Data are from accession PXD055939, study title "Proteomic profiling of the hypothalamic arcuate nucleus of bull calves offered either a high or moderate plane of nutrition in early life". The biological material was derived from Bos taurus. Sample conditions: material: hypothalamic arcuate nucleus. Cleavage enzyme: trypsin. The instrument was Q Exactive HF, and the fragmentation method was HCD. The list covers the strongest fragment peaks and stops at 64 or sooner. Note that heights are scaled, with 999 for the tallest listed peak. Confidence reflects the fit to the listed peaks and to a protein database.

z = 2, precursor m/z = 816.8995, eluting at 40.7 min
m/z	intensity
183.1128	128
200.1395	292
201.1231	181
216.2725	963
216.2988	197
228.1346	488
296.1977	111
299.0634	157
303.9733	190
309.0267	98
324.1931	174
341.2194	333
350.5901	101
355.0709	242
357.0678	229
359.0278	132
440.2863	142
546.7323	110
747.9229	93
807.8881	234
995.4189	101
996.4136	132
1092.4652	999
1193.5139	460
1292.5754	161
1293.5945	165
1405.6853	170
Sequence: QVLVTPGN[+0.9840]AGTAC[+57.0215]SEK
Confidence in the match: 0.80
Precursor neutral mass: 1631.784 Da
Assigned peaks: 183.1128: VT-H2O internal, 200.1395: a2, 201.1231: VT internal, 228.1346: b2, 324.1931: b3-NH3, 341.2194: b3, 440.2863: b4, 546.7323: y11(2+), 807.8881: precursor-H2O(2+), 995.4189: y10, 1092.4652: y11, 1193.5139: y12, 1292.5754: y13, 1405.6853: y14